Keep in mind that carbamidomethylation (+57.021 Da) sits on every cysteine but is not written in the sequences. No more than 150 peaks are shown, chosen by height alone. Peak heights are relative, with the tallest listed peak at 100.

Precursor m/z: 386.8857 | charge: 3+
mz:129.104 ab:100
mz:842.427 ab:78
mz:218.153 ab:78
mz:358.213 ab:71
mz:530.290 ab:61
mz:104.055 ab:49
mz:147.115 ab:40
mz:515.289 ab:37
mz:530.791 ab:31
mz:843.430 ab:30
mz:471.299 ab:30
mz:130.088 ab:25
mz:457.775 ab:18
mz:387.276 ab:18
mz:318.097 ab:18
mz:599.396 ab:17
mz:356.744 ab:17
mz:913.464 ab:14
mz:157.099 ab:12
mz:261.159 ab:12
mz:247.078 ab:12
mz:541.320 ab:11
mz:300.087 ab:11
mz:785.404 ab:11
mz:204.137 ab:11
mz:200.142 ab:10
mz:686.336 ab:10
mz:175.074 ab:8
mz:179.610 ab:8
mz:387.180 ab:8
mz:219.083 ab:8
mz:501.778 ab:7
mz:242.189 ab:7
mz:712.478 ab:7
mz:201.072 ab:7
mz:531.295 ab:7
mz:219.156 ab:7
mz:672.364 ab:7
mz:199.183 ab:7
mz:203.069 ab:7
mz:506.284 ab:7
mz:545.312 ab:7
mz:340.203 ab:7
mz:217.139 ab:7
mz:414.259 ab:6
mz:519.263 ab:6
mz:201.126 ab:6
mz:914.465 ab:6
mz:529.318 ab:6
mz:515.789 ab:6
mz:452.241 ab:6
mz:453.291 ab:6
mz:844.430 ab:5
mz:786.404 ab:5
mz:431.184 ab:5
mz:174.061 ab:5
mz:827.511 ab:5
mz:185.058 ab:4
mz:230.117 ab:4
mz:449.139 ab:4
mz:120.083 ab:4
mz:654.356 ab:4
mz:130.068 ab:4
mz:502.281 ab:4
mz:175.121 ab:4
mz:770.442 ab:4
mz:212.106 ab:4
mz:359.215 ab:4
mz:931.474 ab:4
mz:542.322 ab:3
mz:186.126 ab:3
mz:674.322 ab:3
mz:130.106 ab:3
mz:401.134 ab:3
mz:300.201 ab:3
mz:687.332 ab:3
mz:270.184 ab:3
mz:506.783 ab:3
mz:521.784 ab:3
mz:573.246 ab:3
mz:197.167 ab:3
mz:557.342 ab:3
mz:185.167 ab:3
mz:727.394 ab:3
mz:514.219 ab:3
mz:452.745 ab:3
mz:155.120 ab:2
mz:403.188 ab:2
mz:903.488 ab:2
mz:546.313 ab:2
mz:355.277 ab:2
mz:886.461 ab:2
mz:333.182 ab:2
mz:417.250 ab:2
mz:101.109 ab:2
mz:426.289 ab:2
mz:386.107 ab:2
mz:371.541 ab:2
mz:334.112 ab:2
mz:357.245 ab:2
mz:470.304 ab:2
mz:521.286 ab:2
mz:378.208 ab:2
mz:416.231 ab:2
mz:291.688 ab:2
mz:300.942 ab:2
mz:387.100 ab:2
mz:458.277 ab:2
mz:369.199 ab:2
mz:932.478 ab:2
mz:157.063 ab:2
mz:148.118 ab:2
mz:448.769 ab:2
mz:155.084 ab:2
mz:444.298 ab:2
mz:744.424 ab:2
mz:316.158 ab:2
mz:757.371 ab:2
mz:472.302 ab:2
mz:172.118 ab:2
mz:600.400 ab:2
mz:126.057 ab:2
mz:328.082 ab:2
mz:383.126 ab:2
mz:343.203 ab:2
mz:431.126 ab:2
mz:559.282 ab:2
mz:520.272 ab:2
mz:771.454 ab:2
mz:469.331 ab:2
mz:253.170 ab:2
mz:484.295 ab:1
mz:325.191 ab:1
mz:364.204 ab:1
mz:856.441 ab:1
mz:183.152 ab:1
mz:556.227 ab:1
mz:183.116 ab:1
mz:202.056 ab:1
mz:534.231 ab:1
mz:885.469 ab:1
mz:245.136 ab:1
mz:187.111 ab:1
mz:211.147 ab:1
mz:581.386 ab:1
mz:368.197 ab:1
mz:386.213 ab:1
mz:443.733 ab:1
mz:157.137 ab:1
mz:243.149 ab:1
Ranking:
* VGVIRDWDAK, 99%
Mods: none
Chemical formula: C52H83N15O15
Calculated mass: 1157.6193 Da
Precursor mass error: +13.8 ppm
Bond coverage: 7 of 9
Fragment assignments:
ion	m/z
y1	147.115
y2	218.153
y3	333.182
y4	519.263
y7	903.488
y7^2	452.241
y8^2	501.778
y9^2	530.290
b2	157.099
y1-17	130.088
y2-18	200.142
y2-17	201.126
y3-17	316.158
y7-18	885.469
y7-17	886.461
y7-17^2	443.733
y9-18^2	521.286
a2	129.104
int. GVI	270.184
int. GVIR	426.289
int. VIRD	484.295
int. RDWD	573.246
immonium K	101.109
a2 13C	130.106
y1 13C	148.118
y2 13C	219.156
y7^2 13C	452.745
y8^2 13C	502.281
y4 13C	520.272
y9^2 13C	530.791
y9^2 13C2	531.295
Likely co-fragmented peptide: MDSDLKLPGGK/3 at m/z 387.54, with y2 204.137, b2 247.078, y3 261.159, b3 334.112, y4 358.213, b4 449.139, y5 471.299, y6 599.396, y7 712.478, y8 827.511

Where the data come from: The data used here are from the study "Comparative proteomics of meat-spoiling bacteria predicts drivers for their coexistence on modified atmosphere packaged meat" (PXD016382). The sample: material: bacterial cells; medium: meat simulation medium; time: exponential growth phase. Proteolysis: trypsin. The instrument was Q Exactive HF-X, and the fragmentation method was HCD.